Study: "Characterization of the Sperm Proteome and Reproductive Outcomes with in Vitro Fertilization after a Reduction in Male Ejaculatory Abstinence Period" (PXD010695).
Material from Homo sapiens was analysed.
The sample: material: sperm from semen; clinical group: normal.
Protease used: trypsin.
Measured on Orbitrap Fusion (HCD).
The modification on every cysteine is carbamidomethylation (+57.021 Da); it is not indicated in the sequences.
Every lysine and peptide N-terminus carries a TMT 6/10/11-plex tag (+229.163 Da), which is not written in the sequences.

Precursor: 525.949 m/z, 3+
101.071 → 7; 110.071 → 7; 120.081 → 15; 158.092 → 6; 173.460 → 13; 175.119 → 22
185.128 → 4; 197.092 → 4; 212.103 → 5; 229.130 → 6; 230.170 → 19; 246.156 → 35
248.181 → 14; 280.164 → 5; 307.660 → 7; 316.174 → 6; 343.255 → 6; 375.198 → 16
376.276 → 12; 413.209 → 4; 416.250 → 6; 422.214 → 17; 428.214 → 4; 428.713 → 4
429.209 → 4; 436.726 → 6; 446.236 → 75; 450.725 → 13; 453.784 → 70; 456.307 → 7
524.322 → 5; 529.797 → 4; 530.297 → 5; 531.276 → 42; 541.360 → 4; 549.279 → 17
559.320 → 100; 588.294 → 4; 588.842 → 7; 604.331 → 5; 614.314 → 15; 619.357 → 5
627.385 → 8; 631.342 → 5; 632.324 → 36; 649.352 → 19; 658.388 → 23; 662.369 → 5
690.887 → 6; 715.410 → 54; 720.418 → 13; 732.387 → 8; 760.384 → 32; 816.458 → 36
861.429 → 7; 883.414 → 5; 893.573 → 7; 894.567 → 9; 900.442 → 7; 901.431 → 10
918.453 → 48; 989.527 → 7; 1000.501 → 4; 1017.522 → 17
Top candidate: WDTQTGVIAEAR
Confidence: 0.99
PTMs: only the fixed ones
Formula: C66[13C]4H111N18[15N]O22
Share of listed intensity explained: 66%
Bonds covered: 11 of 11
From protein: Dynein axonemal heavy chain 17 (DNAH17, Q9UFH2)
Precursor neutral mass: 1574.825 Da
Residues whose order the peaks leave open: none
Peak assignments:
101.071 → 7 "imm(Q)"; 110.071 → 7 "none"; 120.081 → 15 "none"; 158.092 → 6 "y1-NH3"; 173.460 → 13 "none"; 175.119 → 22 "y1"
185.128 → 4 "internal IA"; 197.092 → 4 "none"; 212.103 → 5 "none"; 229.130 → 6 "y2-NH3"; 230.170 → 19 "cleaved tag"; 246.156 → 35 "y2"
248.181 → 14 "none"; 280.164 → 5 "y5++"; 307.660 → 7 "none"; 316.174 → 6 "none"; 343.255 → 6 "none"; 375.198 → 16 "y3"
376.276 → 12 "none"; 413.209 → 4 "none"; 416.250 → 6 "b1"; 422.214 → 17 "none"; 428.214 → 4 "none"; 428.713 → 4 "none"
429.209 → 4 "y4-NH3"; 436.726 → 6 "none"; 446.236 → 75 "y4"; 450.725 → 13 "none"; 453.784 → 70 "none"; 456.307 → 7 "none"
524.322 → 5 "none"; 529.797 → 4 "none"; 530.297 → 5 "none"; 531.276 → 42 "b2"; 541.360 → 4 "none"; 549.279 → 17 "none"
559.320 → 100 "y5"; 588.294 → 4 "none"; 588.842 → 7 "none"; 604.331 → 5 "a3"; 614.314 → 15 "b3-H2O"; 619.357 → 5 "none"
627.385 → 8 "none"; 631.342 → 5 "none"; 632.324 → 36 "b3"; 649.352 → 19 "none"; 658.388 → 23 "y6"; 662.369 → 5 "none"
690.887 → 6 "none"; 715.410 → 54 "y7"; 720.418 → 13 "none"; 732.387 → 8 "a4"; 760.384 → 32 "b4"; 816.458 → 36 "y8"
861.429 → 7 "b5"; 883.414 → 5 "none"; 893.573 → 7 "none"; 894.567 → 9 "none"; 900.442 → 7 "b6-H2O"; 901.431 → 10 "b6-NH3"
918.453 → 48 "b6"; 989.527 → 7 "a7"; 1000.501 → 4 "b7-NH3"; 1017.522 → 17 "b7"